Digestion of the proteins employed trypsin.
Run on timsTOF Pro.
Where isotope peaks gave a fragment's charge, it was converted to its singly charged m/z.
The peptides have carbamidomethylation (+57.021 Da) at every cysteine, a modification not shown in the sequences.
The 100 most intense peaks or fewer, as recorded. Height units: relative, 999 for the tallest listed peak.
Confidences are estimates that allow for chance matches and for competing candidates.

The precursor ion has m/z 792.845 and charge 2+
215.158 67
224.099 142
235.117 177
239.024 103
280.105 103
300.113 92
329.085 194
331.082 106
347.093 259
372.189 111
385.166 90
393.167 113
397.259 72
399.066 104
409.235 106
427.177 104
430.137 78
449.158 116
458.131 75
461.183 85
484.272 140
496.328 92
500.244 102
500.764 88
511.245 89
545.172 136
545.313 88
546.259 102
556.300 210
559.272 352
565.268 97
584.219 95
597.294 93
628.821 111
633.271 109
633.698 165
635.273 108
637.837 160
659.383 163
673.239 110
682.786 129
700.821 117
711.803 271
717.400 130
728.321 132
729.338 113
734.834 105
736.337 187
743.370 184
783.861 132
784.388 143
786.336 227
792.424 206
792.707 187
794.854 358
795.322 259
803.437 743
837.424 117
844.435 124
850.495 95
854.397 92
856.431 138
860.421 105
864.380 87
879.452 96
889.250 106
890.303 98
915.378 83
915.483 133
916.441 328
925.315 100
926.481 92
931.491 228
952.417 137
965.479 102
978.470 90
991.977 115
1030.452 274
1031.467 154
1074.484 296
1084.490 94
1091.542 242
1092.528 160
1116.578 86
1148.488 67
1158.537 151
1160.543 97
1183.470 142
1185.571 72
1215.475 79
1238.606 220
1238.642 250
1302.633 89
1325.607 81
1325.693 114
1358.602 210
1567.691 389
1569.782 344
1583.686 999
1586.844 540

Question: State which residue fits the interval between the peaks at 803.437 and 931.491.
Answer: A gap of 128.054 fits glutamine (Q), residue mass 128.059.

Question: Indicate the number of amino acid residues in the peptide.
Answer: 13 residues long.

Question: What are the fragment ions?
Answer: y7+ = 803.44; y9-NH3+ = 1074.48; b3+ = 347.09; y9+ = 1091.54; y8+ = 931.49; y10+ = 1238.61; b3-H2O+ = 329.09; y5+ = 659.38; y12++ = 728.32; y9++ = 546.26; y4+ = 496.33; y3+ = 397.26

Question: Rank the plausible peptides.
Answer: EGCFCQSGYVLHK (prob. 0.99)

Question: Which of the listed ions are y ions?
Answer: y3, y4, y5, y7, y8, y9, y10 and y12.

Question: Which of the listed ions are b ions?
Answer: b3.

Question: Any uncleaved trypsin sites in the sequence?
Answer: Missed sites: 0.